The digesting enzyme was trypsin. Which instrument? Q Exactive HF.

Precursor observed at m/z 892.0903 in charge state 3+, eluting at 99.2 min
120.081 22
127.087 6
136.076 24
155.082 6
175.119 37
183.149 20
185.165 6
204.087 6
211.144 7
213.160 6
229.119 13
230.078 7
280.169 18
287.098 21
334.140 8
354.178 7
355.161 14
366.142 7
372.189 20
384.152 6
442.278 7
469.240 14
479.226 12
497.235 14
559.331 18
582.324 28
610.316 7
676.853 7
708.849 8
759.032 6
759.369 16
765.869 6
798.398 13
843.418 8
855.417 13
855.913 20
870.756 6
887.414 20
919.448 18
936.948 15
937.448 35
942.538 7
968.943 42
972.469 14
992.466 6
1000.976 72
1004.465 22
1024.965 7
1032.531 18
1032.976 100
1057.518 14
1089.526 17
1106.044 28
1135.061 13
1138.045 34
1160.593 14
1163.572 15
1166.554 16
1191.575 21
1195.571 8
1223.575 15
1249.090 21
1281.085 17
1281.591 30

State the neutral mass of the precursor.
2673.249 Da, the result of (m/z minus 1.00728) times 3.

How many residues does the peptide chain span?
The peptide has 24 residues.

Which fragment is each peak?
1032.976 y17 2+, 1000.976 y17-CH4SO 2+, 968.943 y15 2+, 175.119 y1, 1138.045 y19 2+, 1281.591 y23 2+ M+1, 1106.044 y19-CH4SO 2+, 582.324 a7, 136.076 immonium Y, 120.081 immonium F, 1004.465 y16 2+, 287.098 internal N[Deamidated]GGG, 1191.575 y22-CH4SO 2+, 1249.090 y23-CH4SO 2+, 887.414 y14 2+, 183.149 internal PL-CO, 855.913 y14-CH4SO 2+ M+1, 559.331 y4, 280.169 y4 2+, 1089.526 y18 2+, 1281.085 y23 2+, 1166.554 y20 2+, 1223.575 y22 2+, 936.948 y15-CH4SO 2+, 469.240 a6, 497.235 b6, 1057.518 y18-CH4SO 2+, 972.469 y16-CH4SO 2+, 855.417 y14-CH4SO 2+, 229.119 b2, 479.226 b6-H2O, 708.849 y11 2+, 230.078 internal N[Deamidated]GG, 211.144 internal PL, 676.853 y11-CH4SO 2+, 610.316 b7, 765.869 y12 2+, 870.756 precursor-CH4SO 3+, 155.082 internal GP, 127.087 internal GP-CO

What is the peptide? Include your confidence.
#1 LN[Deamidated]GGGPLGAYNENYM[Oxidation]AFTLDEVRR (0.98)

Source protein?
Uncharacterized protein (AWC38_SpisGene13927, A0A2B4RVF2), residues 44 to 67.